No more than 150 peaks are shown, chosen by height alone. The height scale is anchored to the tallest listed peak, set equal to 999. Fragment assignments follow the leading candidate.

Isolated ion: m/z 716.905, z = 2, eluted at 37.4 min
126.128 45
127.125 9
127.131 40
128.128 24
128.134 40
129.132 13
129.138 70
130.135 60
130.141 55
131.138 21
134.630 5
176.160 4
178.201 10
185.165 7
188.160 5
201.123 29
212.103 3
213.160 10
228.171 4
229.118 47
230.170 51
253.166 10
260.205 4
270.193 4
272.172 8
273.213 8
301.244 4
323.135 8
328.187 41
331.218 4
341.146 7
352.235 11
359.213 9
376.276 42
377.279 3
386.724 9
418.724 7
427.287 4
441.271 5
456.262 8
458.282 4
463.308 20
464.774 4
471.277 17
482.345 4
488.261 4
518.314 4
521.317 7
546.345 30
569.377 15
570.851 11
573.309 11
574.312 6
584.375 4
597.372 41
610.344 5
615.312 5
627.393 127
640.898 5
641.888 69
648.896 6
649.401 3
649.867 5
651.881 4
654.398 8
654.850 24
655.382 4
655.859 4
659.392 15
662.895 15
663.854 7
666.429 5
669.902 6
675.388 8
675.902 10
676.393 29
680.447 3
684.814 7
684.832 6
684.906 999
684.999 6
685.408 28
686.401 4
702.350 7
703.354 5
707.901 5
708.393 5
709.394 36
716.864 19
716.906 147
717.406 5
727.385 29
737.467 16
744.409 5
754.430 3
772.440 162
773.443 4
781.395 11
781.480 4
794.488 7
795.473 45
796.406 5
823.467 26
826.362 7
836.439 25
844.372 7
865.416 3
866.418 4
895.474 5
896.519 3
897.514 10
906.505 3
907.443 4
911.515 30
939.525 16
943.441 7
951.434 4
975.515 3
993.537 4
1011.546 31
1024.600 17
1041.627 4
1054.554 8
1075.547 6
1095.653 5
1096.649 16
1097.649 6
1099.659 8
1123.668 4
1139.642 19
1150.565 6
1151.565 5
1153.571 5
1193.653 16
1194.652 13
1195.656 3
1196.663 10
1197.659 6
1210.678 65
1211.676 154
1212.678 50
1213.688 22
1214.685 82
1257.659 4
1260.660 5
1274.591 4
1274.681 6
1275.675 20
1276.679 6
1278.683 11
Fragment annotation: [(126.128, "reporter"), (127.125, "reporter"), (127.131, "reporter"), (128.128, "reporter"), (128.134, "reporter"), (129.132, "reporter"), (129.138, "reporter"), (130.135, "reporter"), (130.141, "reporter"), (131.138, "reporter"), (201.123, "a2"), (229.118, "b2"), (230.170, "cleaved tag"), (328.187, "b3"), (376.276, "y1"), (377.279, "y1 iso1"), (386.724, "y5-CH4SO++"), (418.724, "y5++"), (441.271, "b4"), (463.308, "y2"), (488.261, "y6-NH3++"), (546.345, "y3-CH4SO"), (569.377, "a5"), (597.372, "b5"), (610.344, "y3"), (627.393, "y9-CH4SO++"), (659.392, "y9++"), (675.388, "y4-CH4SO"), (684.906, "p-CH4SO++"), (685.408, "p-CH4SO++ iso1"), (707.901, "p-H2O++"), (708.393, "p-NH3++"), (716.906, "p++"), (717.406, "p++ iso1"), (772.440, "y5-CH4SO"), (773.443, "y5-CH4SO iso1"), (795.473, "a7"), (823.467, "b7"), (836.439, "y5"), (906.505, "b8-CH4SO"), (975.515, "y6-NH3"), (993.537, "b9-CH4SO"), (1041.627, "y7-CH4SO")]
Candidates, best first:
  DIVLRPEM(ox)SK(tmt) (probable, 90%)
Modified residues: oxidation on M8 and a TMT 6/10/11-plex tag on K10 | Elemental formula: C59[13C]4H110N15[15N]O19S | Matched intensity: 64% | Bond coverage: 8 of 9 | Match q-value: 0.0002 | Protein: Bifunctional epoxide hydrolase 2 (Ephx2, P34914) | Organism: Mus musculus | Precursor neutral mass: 1431.795 Da

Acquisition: Species sampled: Mus musculus. Recorded for this sample: run type: fraction series; material: liver; genotype: Hlcs floxed; time: 24 h fasted; tmt mix: eGFP-injected control and iCre-injected Hlcs liver knockout; fraction: 23. Protease: trypsin. Spectra were acquired by HCD fragmentation; the instrument was Orbitrap Fusion Lumos.